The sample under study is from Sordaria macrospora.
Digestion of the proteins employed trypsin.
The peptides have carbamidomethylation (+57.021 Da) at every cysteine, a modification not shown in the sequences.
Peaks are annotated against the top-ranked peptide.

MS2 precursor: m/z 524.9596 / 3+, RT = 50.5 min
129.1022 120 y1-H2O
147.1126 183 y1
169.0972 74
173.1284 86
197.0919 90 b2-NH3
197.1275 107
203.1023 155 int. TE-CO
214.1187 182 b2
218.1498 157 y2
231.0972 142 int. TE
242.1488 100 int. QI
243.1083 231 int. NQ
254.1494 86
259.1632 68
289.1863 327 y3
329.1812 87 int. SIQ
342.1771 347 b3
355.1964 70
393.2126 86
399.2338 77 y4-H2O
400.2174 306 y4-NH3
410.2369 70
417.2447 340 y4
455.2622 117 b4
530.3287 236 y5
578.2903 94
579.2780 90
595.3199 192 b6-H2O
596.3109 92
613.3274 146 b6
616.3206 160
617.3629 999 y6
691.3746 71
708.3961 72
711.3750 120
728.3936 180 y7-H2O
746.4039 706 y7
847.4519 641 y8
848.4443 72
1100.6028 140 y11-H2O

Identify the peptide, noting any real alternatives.
* VNQIGTLTESIQAAK (confidence 0.99)